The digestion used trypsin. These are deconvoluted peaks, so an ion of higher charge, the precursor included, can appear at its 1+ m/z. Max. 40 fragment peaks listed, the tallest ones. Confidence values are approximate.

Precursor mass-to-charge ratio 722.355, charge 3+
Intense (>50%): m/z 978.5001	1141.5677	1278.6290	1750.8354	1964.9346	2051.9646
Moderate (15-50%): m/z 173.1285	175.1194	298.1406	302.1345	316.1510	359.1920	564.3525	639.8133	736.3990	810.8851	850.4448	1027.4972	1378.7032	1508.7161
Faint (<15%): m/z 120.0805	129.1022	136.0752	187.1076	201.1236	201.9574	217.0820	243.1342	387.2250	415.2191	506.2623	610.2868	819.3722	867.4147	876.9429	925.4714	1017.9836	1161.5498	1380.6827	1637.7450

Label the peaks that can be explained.
ion	m/z
y9	1141.5677
y17	2051.9646
y14	1750.8354
y8	978.5001
y16	1964.9346
y10	1278.6290
b3	316.1510
y4	564.3525
y7	850.4448
SDV internal	302.1345
a2	173.1285
y1	175.1194
y10^2	639.8133
y6	736.3990
b3-H2O	298.1406
y12	1508.7161
a4	387.2250
y13	1637.7450
b2	201.1236
y13^2	819.3722
y17-NH3^2	1017.9836
b4	415.2191
y15^2	925.4714
y14-NH3^2	867.4147
Y immonium	136.0752
LE internal	243.1342

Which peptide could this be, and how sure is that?
ISDVLEETHYQNGDYIIR
Est. probability: 99%
Other candidates: none found